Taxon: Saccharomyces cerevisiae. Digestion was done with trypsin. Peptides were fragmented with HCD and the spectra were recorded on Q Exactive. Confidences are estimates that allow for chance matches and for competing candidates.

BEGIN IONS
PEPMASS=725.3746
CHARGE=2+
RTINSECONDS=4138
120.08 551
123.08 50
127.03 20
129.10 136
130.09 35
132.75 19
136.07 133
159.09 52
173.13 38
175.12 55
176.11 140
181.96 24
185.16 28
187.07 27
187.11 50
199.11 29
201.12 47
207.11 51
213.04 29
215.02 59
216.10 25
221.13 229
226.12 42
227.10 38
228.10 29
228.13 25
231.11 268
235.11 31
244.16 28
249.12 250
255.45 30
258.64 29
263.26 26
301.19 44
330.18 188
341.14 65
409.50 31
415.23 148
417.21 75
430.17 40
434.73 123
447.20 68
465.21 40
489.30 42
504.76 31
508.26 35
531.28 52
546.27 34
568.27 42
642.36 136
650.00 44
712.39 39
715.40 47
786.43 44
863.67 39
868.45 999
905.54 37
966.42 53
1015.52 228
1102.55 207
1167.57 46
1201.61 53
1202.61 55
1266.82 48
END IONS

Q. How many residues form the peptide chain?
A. Peptide length = 13 residues.

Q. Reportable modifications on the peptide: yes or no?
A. No reportable modification.

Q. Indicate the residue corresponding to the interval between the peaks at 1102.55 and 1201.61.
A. The gap is 99.06, which matches valine (V), residue mass 99.07.

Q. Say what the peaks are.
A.
  244.16 y2
  301.19 y3
  415.23 y4
  642.36 y6
  868.45 y8
  434.73 y8++
  1015.52 y9
  508.26 y9++
  1102.55 y10
  1201.61 y11
  249.12 b2
  129.10 y1-H2O
  130.09 y1-NH3
  231.11 b2-H2O
  330.18 b3-H2O
  417.21 b4-H2O
  221.13 a2
  173.13 TV-CO internal
  187.11 VS internal
  199.11 PE-CO internal
  201.12 TV internal
  207.11 SF-CO internal
  227.10 PE internal
  228.13 NI internal
  235.11 SF internal
  341.14 PEN internal
  568.27 PENIN internal
  120.08 immonium F
  1202.61 y11 M+1

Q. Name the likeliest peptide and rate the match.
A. FTVSFPENINGPK
Confidence: confident, 99%

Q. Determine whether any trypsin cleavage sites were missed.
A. No.

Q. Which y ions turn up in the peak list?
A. y2, y3, y4, y6, y8, y9, y10 and y11.

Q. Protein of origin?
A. Guanine-nucleotide exchange factor YEL1 (YEL1, P34225), residues 512 to 524.